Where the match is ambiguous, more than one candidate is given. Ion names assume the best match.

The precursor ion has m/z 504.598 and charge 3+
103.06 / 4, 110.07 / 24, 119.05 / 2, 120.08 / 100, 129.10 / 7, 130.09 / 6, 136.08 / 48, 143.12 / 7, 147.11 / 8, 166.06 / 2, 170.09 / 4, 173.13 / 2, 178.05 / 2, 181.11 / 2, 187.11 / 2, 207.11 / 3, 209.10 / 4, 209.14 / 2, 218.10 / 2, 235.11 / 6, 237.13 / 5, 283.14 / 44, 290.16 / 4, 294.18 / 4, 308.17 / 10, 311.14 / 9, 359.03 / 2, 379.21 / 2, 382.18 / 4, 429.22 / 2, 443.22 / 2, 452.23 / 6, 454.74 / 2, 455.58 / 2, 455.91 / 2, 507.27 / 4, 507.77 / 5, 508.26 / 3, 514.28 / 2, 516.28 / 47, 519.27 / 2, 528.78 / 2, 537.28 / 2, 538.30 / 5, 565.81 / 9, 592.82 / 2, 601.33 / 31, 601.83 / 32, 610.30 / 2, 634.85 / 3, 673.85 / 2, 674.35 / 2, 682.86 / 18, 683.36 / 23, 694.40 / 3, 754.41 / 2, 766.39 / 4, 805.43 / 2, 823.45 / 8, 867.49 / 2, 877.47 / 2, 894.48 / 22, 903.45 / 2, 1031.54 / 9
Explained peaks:
147.11	y(1)+ +K
294.18	y(2)+ +F
538.30	y(4)+ +PF
694.40	y(5)+ +R
823.45	y(6)+ +E
894.48	y(7)+ +A
1031.54	y(8)+ +H
516.28	y(8)++
565.81	y(9)++ +V
601.33	y(10)++ +A
682.86	y(11)++ +Y
455.58	y(11)+++
311.14	b(2)+ +FY
382.18	b(3)+ +A
129.10	y(1)-H2O+
130.09	y(1)-NH3+
805.43	y(6)-H2O+
507.27	y(8)-H2O++
507.77	y(8)-NH3++
592.82	y(10)-NH3++
673.85	y(11)-H2O++
674.35	y(11)-NH3++
283.14	a(2)+
181.11	internal HA-CO
207.11	internal YA-CO
209.10	internal HA
209.14	internal VH-CO
235.11	internal YA
237.13	internal VH
308.17	internal AVH
379.21	internal AVHA
110.07	imm H
120.08	imm F
136.08	imm Y
455.91	y(11)+++ M+1
601.83	y(10)++ M+1
683.36	y(11)++ M+1
First choice: FYAVHAERPFFK
Confidence: secure, 99%
Not ruled out: none
PTMs: none | Elemental formula: C75H102N18O16 | Matched intensity: 88% | Bond coverage: 10 of 11 | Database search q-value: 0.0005 | Order not shown by the fragments: P9-F10

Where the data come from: Species in the dataset: Homo sapiens and Burkholderia thailandensis. Proteins were digested with trypsin. Source instrument: Q Exactive.